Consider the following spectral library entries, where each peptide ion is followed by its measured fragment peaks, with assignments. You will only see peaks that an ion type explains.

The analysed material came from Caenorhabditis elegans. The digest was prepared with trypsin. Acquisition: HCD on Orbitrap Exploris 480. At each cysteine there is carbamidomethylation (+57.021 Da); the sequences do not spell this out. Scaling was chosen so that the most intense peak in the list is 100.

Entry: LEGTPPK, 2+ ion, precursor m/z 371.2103
m/z=129.102 | ab=19 | assignment=y_1-H2O
m/z=147.112 | ab=6 | assignment=y_1
m/z=171.114 | ab=5 | assignment=internal-TP-CO
m/z=199.106 | ab=4 | assignment=internal-TP
m/z=215.138 | ab=56 | assignment=a_2
m/z=243.133 | ab=17 | assignment=b_2
m/z=244.164 | ab=14 | assignment=y_2
m/z=341.217 | ab=100 | assignment=y_3
m/z=442.266 | ab=4 | assignment=y_4
m/z=481.274 | ab=16 | assignment=y_5-H2O
m/z=499.284 | ab=32 | assignment=y_5
m/z=610.317 | ab=13 | assignment=y_6-H2O
m/z=628.327 | ab=43 | assignment=y_6
Estimated confidence: 0.99

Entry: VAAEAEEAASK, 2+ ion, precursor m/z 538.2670
m/z=129.102 | ab=10 | assignment=y_1-H2O
m/z=143.081 | ab=11 | assignment=internal-AA
m/z=143.117 | ab=80 | assignment=a_2
m/z=147.113 | ab=5 | assignment=y_1
m/z=171.112 | ab=97 | assignment=b_2
m/z=173.091 | ab=14 | assignment=internal-AE-CO
m/z=201.086 | ab=28 | assignment=internal-AE
m/z=234.144 | ab=10 | assignment=y_2
m/z=242.149 | ab=23 | assignment=b_3
m/z=272.122 | ab=11 | assignment=internal-AAE
m/z=305.181 | ab=10 | assignment=y_3
m/z=312.117 | ab=2 | assignment=internal-EAE-H2O
m/z=330.129 | ab=4 | assignment=internal-EAE
m/z=371.192 | ab=6 | assignment=b_4
m/z=376.216 | ab=15 | assignment=y_4
m/z=401.164 | ab=5 | assignment=internal-AEAE
m/z=444.207 | ab=4 | assignment=y_9-H2O^2
m/z=453.208 | ab=3 | assignment=y_9^2
m/z=487.249 | ab=3 | assignment=y_5-H2O
m/z=505.257 | ab=13 | assignment=y_5
m/z=616.293 | ab=3 | assignment=y_6-H2O
m/z=634.300 | ab=22 | assignment=y_6
m/z=705.337 | ab=68 | assignment=y_7
m/z=816.369 | ab=8 | assignment=y_8-H2O
m/z=834.381 | ab=41 | assignment=y_8
m/z=887.403 | ab=3 | assignment=y_9-H2O
m/z=905.417 | ab=100 | assignment=y_9
m/z=958.435 | ab=2 | assignment=y_10-H2O
m/z=976.454 | ab=52 | assignment=y_10
Estimated confidence: 0.99

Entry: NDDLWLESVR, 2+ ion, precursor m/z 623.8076
m/z=159.091 | ab=16 | assignment=W immonium
m/z=175.117 | ab=15 | assignment=y_1
m/z=201.122 | ab=23 | assignment=internal-DL-CO
m/z=202.081 | ab=17 | assignment=a_2
m/z=212.066 | ab=3 | assignment=b_2-H2O
m/z=213.049 | ab=8 | assignment=b_2-NH3
m/z=229.117 | ab=16 | assignment=internal-DL
m/z=230.076 | ab=56 | assignment=b_2
m/z=327.093 | ab=4 | assignment=b_3-H2O
m/z=328.073 | ab=8 | assignment=b_3-NH3
m/z=345.102 | ab=55 | assignment=b_3
m/z=361.217 | ab=17 | assignment=y_3
m/z=458.185 | ab=12 | assignment=b_4
m/z=490.258 | ab=33 | assignment=y_4
m/z=603.342 | ab=74 | assignment=y_5
m/z=627.239 | ab=3 | assignment=b_5-NH3
m/z=772.394 | ab=9 | assignment=y_6-NH3
m/z=789.421 | ab=100 | assignment=y_6
m/z=902.507 | ab=25 | assignment=y_7
m/z=1017.530 | ab=36 | assignment=y_8
Estimated confidence: 0.99

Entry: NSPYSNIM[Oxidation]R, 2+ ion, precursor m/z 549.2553
m/z=136.075 | ab=13 | assignment=Y immonium
m/z=157.097 | ab=5 | assignment=internal-SP-CO
m/z=167.081 | ab=5 | assignment=internal-SP-H2O
m/z=174.086 | ab=56 | assignment=a_2
m/z=175.118 | ab=22 | assignment=y_1
m/z=185.091 | ab=5 | assignment=internal-SP
m/z=202.081 | ab=24 | assignment=b_2
m/z=233.127 | ab=38 | assignment=internal-PY-CO
m/z=258.155 | ab=3 | assignment=y_2-CH4SO
m/z=261.122 | ab=15 | assignment=internal-PY
m/z=281.124 | ab=4 | assignment=b_3-H2O
m/z=282.107 | ab=4 | assignment=b_3-NH3
m/z=299.135 | ab=4 | assignment=b_3
m/z=322.153 | ab=6 | assignment=y_2
m/z=330.142 | ab=3 | assignment=internal-SPY-H2O
m/z=348.154 | ab=6 | assignment=internal-SPY
m/z=416.717 | ab=23 | assignment=y_7-CH4SO^2
m/z=435.234 | ab=7 | assignment=y_3
m/z=439.712 | ab=7 | assignment=y_7-H2O^2
m/z=448.716 | ab=100 | assignment=y_7^2
m/z=462.201 | ab=3 | assignment=b_4
m/z=485.279 | ab=11 | assignment=y_4-CH4SO
m/z=492.230 | ab=6 | assignment=y_8^2
m/z=540.255 | ab=4 | assignment=precursor-H2O^2
m/z=572.312 | ab=26 | assignment=y_5-CH4SO
m/z=636.311 | ab=63 | assignment=y_5
m/z=735.374 | ab=24 | assignment=y_6-CH4SO
m/z=799.372 | ab=42 | assignment=y_6
m/z=832.427 | ab=57 | assignment=y_7-CH4SO
m/z=896.422 | ab=55 | assignment=y_7
Estimated confidence: 0.99